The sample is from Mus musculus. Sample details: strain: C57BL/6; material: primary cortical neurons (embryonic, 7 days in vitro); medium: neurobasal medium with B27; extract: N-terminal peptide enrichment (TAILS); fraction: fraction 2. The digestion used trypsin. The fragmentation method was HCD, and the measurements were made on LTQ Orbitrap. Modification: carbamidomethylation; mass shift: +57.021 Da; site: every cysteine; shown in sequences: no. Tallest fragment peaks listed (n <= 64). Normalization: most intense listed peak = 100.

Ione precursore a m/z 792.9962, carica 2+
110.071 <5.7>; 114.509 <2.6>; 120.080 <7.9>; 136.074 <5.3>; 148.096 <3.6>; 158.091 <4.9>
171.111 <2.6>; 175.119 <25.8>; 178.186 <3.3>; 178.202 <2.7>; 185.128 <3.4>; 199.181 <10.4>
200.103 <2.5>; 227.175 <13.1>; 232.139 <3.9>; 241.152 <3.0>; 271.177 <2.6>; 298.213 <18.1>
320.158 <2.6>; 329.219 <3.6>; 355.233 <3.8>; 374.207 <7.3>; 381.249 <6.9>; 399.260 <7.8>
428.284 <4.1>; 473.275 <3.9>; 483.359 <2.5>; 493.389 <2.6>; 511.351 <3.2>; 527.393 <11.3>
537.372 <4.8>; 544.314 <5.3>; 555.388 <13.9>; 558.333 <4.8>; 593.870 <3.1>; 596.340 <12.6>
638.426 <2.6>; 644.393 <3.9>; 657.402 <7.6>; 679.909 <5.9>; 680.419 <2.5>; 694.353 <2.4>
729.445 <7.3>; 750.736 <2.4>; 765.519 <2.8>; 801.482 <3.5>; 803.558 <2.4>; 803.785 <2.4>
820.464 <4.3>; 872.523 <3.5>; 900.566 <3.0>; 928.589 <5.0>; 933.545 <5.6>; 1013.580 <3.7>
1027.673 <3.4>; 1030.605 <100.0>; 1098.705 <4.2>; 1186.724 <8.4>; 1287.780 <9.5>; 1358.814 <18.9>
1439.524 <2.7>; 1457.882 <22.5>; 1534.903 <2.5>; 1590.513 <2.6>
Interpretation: [Dimethyl]-IVGTK[Dimethyl]PLYVALAQR
Est. probability: 0.90
Modifications: dimethylation on the N-terminus and dimethylation on K5
Precursor error: +1.0 ppm
Share of listed intensity explained: 61%
Cleavages seen: 9 of 13
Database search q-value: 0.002
From protein: Polyadenylate-binding protein 1-like (Pabpc1l, A2A5N3)
Observed mass: 1583.978 Da
Ions assigned: 175.119 y1+, 558.333 y5+, 657.402 y6+, 820.464 y7+, 933.545 y8+, 1030.605 y9+, 1186.724 y10+, 593.870 y10++, 1287.780 y11+, 644.393 y11++, 298.213 b3+, 399.260 b4+, 555.388 b5+, 765.519 b7+, 928.589 b8+, 1098.705 b10+, 158.091 y1-NH3+, 1013.580 y9-NH3+, 381.249 b4-H2O+, 537.372 b5-H2O+, 527.393 a5+, 185.128 int AL, 200.103 int AQ, 355.233 int TK[Dimethyl]P, 374.207 int PLY, 473.275 int PLYV, 544.314 int PLYVA, 136.074 imm(Y)